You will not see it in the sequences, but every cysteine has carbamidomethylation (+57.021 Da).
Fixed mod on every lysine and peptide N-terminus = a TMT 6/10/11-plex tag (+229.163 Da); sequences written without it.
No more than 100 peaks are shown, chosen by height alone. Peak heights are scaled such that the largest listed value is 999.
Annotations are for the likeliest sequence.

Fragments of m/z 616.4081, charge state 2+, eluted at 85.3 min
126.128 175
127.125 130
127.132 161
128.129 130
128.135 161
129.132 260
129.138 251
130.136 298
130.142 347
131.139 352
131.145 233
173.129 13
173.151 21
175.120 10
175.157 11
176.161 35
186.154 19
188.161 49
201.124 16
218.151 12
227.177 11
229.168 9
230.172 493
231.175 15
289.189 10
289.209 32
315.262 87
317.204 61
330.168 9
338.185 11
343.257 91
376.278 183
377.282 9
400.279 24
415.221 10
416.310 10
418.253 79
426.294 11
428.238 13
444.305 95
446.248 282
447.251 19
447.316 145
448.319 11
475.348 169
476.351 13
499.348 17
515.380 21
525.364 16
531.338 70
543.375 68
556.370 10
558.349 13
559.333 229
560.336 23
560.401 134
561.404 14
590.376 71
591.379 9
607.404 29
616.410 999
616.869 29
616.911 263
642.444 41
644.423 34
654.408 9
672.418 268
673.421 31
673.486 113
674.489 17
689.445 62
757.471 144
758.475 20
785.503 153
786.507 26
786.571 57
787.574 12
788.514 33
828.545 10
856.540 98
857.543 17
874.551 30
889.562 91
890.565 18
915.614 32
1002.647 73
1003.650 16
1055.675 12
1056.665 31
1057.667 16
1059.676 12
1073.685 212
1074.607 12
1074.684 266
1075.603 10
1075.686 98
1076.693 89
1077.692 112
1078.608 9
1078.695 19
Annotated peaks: 376.278 (y1); 447.316 (y2); 560.401 (y3); 673.486 (y4); 786.571 (y5); 915.614 (y6); 317.204 (b1); 446.248 (b2); 559.333 (b3); 672.418 (b4); 785.503 (b5); 856.540 (b6); 543.375 (y3-NH3); 428.238 (b2-H2O); 654.408 (b4-H2O); 289.209 (a1); 418.253 (a2); 531.338 (a3); 644.423 (a4); 828.545 (a6); 607.404 (parent-H2O++); 616.410 (parent++); 227.177 (IL internal); 230.172 (tag ion); 126.128 (tag reporter); 127.125 (tag reporter); 127.132 (tag reporter); 128.129 (tag reporter); 128.135 (tag reporter); 129.132 (tag reporter); 129.138 (tag reporter); 130.136 (tag reporter); 130.142 (tag reporter); 131.139 (tag reporter); 131.145 (tag reporter); 231.175 (tag ion M+1); 377.282 (y1 M+1); 447.251 (b2 M+1); 448.319 (y2 M+1); 560.336 (b3 M+1); 561.404 (y3 M+1); 616.911 (parent++ M+1); 673.421 (b4 M+1); 674.489 (y4 M+1); 786.507 (b5 M+1); 787.574 (y5 M+1); 857.543 (b6 M+1)
Assignment: SEILLAK
Confidence: strong, 95%
Elemental formula: C51[13C]8H104N10[15N]2O15
Precursor mass error: +5.1 ppm
Share of listed intensity explained: 74%
Bond coverage: 6 of 6
Protein: Glycosyl transferase group 1 (Dhaf_4496, B8FWJ9)
Location: 137-143
Residues whose order the peaks leave open: none

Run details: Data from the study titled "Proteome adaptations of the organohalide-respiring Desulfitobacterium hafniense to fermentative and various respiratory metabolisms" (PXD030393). The sample was taken from Desulfitobacterium hafniense DCB-2. Sample conditions: strain: DCB-2; material: cells; extract: OFF-Gel peptide fraction; fraction: 07. Protease for the digest: trypsin. Acquisition: HCD on Orbitrap Fusion Lumos.